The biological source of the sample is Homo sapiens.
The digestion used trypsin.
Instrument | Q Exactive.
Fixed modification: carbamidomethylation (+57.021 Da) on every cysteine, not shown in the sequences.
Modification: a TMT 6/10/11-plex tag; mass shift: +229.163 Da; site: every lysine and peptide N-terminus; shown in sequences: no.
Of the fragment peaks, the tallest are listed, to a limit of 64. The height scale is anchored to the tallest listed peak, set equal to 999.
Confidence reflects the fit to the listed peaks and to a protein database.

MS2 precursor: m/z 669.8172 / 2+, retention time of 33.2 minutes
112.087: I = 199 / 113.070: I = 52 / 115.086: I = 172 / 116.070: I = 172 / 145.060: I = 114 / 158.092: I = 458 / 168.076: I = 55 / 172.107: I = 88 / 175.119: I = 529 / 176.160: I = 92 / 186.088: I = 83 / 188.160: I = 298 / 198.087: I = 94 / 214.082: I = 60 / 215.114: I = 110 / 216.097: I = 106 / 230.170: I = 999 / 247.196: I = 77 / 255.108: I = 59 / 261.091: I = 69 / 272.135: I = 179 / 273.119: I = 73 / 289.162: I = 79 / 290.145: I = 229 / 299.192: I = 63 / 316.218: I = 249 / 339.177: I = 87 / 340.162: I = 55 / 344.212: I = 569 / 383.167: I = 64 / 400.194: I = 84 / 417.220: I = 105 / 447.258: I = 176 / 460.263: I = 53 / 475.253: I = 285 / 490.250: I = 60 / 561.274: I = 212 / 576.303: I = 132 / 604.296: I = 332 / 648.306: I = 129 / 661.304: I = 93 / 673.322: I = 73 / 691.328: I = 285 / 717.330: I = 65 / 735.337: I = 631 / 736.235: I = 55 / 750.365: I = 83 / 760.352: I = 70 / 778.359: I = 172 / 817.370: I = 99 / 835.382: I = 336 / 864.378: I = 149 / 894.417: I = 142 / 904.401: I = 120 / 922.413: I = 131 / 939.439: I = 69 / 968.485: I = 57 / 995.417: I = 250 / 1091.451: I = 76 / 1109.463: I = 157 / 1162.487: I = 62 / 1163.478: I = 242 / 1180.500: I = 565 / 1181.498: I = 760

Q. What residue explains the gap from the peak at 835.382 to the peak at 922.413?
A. Difference 87.031, in line with serine (S) (residue mass 87.032).

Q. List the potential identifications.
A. NMESSGSQGGR
Assignment confidence: confident

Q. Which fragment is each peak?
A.
* 175.119 = y(1)
* 289.162 = y(3)
* 417.220 = y(4)
* 561.274 = y(6)
* 648.306 = y(7)
* 735.337 = y(8)
* 864.378 = y(9)
* 995.417 = y(10)
* 344.212 = b(1)
* 475.253 = b(2)
* 604.296 = b(3)
* 691.328 = b(4)
* 778.359 = b(5)
* 835.382 = b(6)
* 922.413 = b(7)
* 158.092 = y(1)-NH3
* 215.114 = y(2)-NH3
* 272.135 = y(3)-NH3
* 400.194 = y(4)-NH3
* 717.330 = y(8)-H2O
* 673.322 = b(4)-H2O
* 760.352 = b(5)-H2O
* 817.370 = b(6)-H2O
* 904.401 = b(7)-H2O
* 316.218 = a(1)
* 447.258 = a(2)
* 576.303 = a(3)
* 750.365 = a(5)
* 894.417 = a(7)
* 661.304 = precursor-NH3^2+
* 145.060 = internal-SG
* 186.088 = internal-QG
* 198.087 = internal-SQ-H2O
* 216.097 = internal-SQ
* 255.108 = internal-GSQ-H2O
* 261.091 = internal-ME
* 273.119 = internal-GSQ
* 112.087 = immonium R-NH3
* 230.170 = intact tag

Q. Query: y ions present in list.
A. y1, y3, y4, y6, y7, y8, y9 and y10.

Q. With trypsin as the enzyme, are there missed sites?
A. No, none.

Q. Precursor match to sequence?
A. theoretical_mz=669.8171; error=+0.1 ppm.

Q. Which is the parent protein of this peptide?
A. TATA-binding protein-associated factor 2N (TAF15, Q92804), residues 91 to 101.